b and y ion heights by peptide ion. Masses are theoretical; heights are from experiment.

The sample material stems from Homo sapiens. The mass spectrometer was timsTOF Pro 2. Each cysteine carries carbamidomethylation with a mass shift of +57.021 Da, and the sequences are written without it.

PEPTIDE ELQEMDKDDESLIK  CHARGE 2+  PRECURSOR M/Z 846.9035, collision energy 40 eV
• 1546.694 — 99 = b13
• 1450.673 — 35 = y12
• 1104.451 — 55 = b9
• 1062.531 — 15 = y9
• 989.424 — 100 = b8
• 947.504 — 58 = y8
• 874.398 — 17 = b7
• 746.303 — 88 = b6
• 704.383 — 7 = y6
• 631.276 — 58 = b5
• 589.356 — 95 = y5

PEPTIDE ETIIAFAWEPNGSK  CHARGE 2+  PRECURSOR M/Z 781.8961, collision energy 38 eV
• 1219.611 — 30 = y11
• 1106.526 — 27 = y10
• 1061.530 — 54 = b9
• 1035.489 — 100 = y9
• 888.421 — 59 = y8
• 817.384 — 83 = y7
• 746.408 — 29 = b7
• 675.371 — 47 = b6
• 631.305 — 35 = y6
• 528.303 — 92 = b5
• 502.262 — 82 = y5
• 457.266 — 51 = b4
• 344.182 — 81 = b3

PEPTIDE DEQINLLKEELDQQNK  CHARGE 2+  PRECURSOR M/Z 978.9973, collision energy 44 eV
• 1440.722 — 52 = b12
• 1244.648 — 62 = y10
• 1131.564 — 54 = y9
• 1003.469 — 53 = y8
• 826.430 — 63 = b7
• 632.300 — 53 = y5
• 517.273 — 80 = y4
• 373.135 — 100 = b3

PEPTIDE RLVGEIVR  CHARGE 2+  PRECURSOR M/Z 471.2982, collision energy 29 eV
• 785.488 — 83 = y7
• 672.404 — 80 = y6
• 668.409 — 100 = b6
• 573.336 — 66 = y5
• 555.325 — 65 = b5
• 426.282 — 69 = b4
• 369.261 — 60 = b3

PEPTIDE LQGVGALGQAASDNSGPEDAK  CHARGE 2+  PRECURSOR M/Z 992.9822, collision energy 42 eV
• 1587.724 — 74 = y17
• 1346.582 — 65 = y14
• 1289.560 — 37 = y13
• 1161.502 — 17 = y12
• 1090.465 — 100 = y11
• 1019.428 — 51 = y10
• 966.537 — 70 = b11
• 895.500 — 81 = b10
• 817.369 — 59 = y8
• 639.382 — 60 = b7
• 616.294 — 71 = y6
• 526.298 — 84 = b6
• 398.240 — 71 = b4

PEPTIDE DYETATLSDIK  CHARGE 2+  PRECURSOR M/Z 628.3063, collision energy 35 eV
• 977.515 — 39 = y9
• 848.472 — 100 = y8
• 747.425 — 53 = y7
• 676.388 — 71 = y6
• 580.225 — 45 = b5
• 575.340 — 51 = y5
• 509.188 — 13 = b4
• 462.256 — 26 = y4
• 408.140 — 49 = b3
• 375.224 — 31 = y3
• 279.098 — 19 = b2

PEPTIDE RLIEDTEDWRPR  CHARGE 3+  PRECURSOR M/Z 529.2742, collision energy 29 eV
• 972.463 — 100 = b8
• 857.436 — 62 = b7
• 729.379 — 47 = y5
• 728.394 — 47 = b6
• 715.357 — 11 = y11^2
• 657.826 — 9 = b10^2
• 627.346 — 44 = b5
• 602.273 — 80 = y9^2
• 537.752 — 82 = y8^2
• 512.319 — 42 = b4
• 480.238 — 48 = y7^2
• 365.193 — 55 = y5^2
• 307.680 — 67 = y4^2

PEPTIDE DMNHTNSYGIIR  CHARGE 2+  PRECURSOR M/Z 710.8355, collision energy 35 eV
• 1246.552 — 24 = b11
• 1133.468 — 28 = b10
• 1060.553 — 37 = y9
• 963.362 — 27 = b8
• 923.495 — 39 = y8
• 822.447 — 33 = y7
• 800.299 — 24 = b7
• 708.404 — 34 = y6
• 621.372 — 100 = y5
• 599.224 — 33 = b5
• 498.177 — 25 = b4
• 458.309 — 47 = y4
• 288.203 — 47 = y2
• 247.075 — 43 = b2

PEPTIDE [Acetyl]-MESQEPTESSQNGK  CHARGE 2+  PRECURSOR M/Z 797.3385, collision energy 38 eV
• 1076.485 — 98 = y10
• 947.443 — 100 = y9
• 850.390 — 40 = y8
• 845.335 — 66 = b7
• 749.342 — 23 = y7
• 647.234 — 33 = b5
• 620.300 — 44 = y6
• 533.268 — 60 = y5
• 518.192 — 42 = b4
• 318.177 — 55 = y3
• 303.101 — 75 = b2